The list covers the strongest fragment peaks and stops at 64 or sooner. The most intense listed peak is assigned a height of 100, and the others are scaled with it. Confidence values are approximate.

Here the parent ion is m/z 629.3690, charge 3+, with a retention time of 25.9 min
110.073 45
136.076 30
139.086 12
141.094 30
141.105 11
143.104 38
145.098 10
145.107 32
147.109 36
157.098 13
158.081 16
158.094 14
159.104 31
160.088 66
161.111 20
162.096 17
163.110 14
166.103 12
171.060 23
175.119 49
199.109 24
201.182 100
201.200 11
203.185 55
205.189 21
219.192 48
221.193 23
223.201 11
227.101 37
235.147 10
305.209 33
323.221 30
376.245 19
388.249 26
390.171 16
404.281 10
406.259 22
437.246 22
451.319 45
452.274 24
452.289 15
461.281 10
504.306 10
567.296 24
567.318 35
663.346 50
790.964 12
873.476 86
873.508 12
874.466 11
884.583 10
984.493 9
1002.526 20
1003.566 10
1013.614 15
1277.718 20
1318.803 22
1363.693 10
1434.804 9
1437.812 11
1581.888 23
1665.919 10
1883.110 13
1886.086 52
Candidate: [iTRAQ8plex]-FK[iTRAQ8plex]EPLPEYVR
Probability correct: 99%
Molecular formula: C75[13C]14H140N20[15N]2O22; Calculated mass: 1885.0923 Da; Intensity explained: 26%; Cleavages seen: 6 of 9; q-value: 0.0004; Source protein: RNA-binding protein NOB1 (Nob1, Q8BW10); Protein positions: 55-64; Species: Mus musculus; Neutral mass: 1885.085 Da; Order not fixed by the main ion series: P4-L5, P6-E7, Y8-V9
Marked peaks:
110.073 45 none
136.076 30 Y immonium
139.086 12 none
141.094 30 none
141.105 11 none
143.104 38 none
145.098 10 none
145.107 32 none
147.109 36 none
157.098 13 none
158.081 16 none
158.094 14 y1-NH3
159.104 31 none
160.088 66 none
161.111 20 none
162.096 17 none
163.110 14 none
166.103 12 none
171.060 23 none
175.119 49 y1
199.109 24 none
201.182 100 none
201.200 11 none
203.185 55 none
205.189 21 none
219.192 48 none
221.193 23 none
223.201 11 none
227.101 37 none
235.147 10 none
305.209 33 tag ion
323.221 30 none
376.245 19 none
388.249 26 none
390.171 16 none
404.281 10 none
406.259 22 none
437.246 22 y3
451.319 45 none
452.274 24 b1
452.289 15 none
461.281 10 none
504.306 10 none
567.296 24 none
567.318 35 none
663.346 50 y5
790.964 12 none
873.476 86 y7
873.508 12 none
874.466 11 none
884.583 10 b2
984.493 9 y8-H2O
1002.526 20 y8
1003.566 10 none
1013.614 15 b3
1277.718 20 none
1318.803 22 none
1363.693 10 none
1434.804 9 y9
1437.812 11 none
1581.888 23 none
1665.919 10 none
1883.110 13 none
1886.086 52 precursor

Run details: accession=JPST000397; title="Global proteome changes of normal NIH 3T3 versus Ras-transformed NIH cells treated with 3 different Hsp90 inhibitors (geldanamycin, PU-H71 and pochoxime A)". Species: Mus musculus. The sample: material: cultured fibroblast cells; time: 24 h treatment; medium: DMEM with 10% fetal bovine serum; mixed in run: normal NIH-3T3 and Ras-transformed NIH-3T3 cells treated with vehicle (DMSO), geldanamycin, PU-H71 or pochoxime A. The sample was digested using trypsin. Measurements were performed with TripleTOF 5600 as the instrument.